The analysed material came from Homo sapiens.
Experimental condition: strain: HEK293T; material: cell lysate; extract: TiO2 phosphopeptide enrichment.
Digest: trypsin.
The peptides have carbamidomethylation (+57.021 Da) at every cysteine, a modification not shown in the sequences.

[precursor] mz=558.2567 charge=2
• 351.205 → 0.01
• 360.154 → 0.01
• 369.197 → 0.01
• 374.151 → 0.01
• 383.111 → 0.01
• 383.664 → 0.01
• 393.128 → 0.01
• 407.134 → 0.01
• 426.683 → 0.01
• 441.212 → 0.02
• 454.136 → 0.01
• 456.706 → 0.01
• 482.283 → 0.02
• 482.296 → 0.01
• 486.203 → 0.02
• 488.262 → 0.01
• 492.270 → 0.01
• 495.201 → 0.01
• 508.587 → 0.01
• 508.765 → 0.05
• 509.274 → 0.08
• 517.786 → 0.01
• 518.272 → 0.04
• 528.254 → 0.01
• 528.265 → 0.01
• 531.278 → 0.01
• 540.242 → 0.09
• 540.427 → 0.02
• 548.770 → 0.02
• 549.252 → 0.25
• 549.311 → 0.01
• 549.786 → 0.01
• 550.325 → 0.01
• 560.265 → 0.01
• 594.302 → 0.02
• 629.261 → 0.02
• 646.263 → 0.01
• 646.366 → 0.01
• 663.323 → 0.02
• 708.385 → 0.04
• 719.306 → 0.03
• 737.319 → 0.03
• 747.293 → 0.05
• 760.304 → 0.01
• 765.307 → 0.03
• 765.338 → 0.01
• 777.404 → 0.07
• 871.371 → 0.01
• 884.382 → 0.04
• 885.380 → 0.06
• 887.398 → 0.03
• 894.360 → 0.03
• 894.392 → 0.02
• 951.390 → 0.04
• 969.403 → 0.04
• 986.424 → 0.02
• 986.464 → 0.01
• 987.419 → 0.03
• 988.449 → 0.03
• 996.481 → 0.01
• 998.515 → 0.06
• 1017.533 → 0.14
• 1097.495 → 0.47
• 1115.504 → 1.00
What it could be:
#1 EVY[+79.9663]RHFGK (99%)
Modified residues: phosphorylation on Y3; Matched intensity: 49%; Protein's organism: Homo sapiens; Neutral mass: 1114.499 Da; Order taken from the database: Y3-R4, F6-G7
What each peak is:
• 351.205 → 0.01 y3
• 360.154 → 0.01 none
• 369.197 → 0.01 none
• 374.151 → 0.01 b5-H2O^2+
• 383.111 → 0.01 none
• 383.664 → 0.01 none
• 393.128 → 0.01 none
• 407.134 → 0.01 none
• 426.683 → 0.01 none
• 441.212 → 0.02 none
• 454.136 → 0.01 b3-H2O
• 456.706 → 0.01 none
• 482.283 → 0.02 none
• 482.296 → 0.01 none
• 486.203 → 0.02 none
• 488.262 → 0.01 y4
• 492.270 → 0.01 none
• 495.201 → 0.01 none
• 508.587 → 0.01 none
• 508.765 → 0.05 none
• 509.274 → 0.08 p-H3PO4^2+
• 517.786 → 0.01 none
• 518.272 → 0.04 none
• 528.254 → 0.01 none
• 528.265 → 0.01 none
• 531.278 → 0.01 none
• 540.242 → 0.09 none
• 540.427 → 0.02 none
• 548.770 → 0.02 none
• 549.252 → 0.25 p-H2O^2+
• 549.311 → 0.01 none
• 549.786 → 0.01 none
• 550.325 → 0.01 none
• 560.265 → 0.01 none
• 594.302 → 0.02 none
• 629.261 → 0.02 none
• 646.263 → 0.01 none
• 646.366 → 0.01 none
• 663.323 → 0.02 none
• 708.385 → 0.04 none
• 719.306 → 0.03 none
• 737.319 → 0.03 a5
• 747.293 → 0.05 b5-H2O
• 760.304 → 0.01 none
• 765.307 → 0.03 b5
• 765.338 → 0.01 none
• 777.404 → 0.07 none
• 871.371 → 0.01 none
• 884.382 → 0.04 none
• 885.380 → 0.06 none
• 887.398 → 0.03 y6
• 894.360 → 0.03 b6-H2O
• 894.392 → 0.02 none
• 951.390 → 0.04 b7-H2O
• 969.403 → 0.04 b7
• 986.424 → 0.02 none
• 986.464 → 0.01 y7
• 987.419 → 0.03 none
• 988.449 → 0.03 none
• 996.481 → 0.01 none
• 998.515 → 0.06 none
• 1017.533 → 0.14 none
• 1097.495 → 0.47 none
• 1115.504 → 1.00 p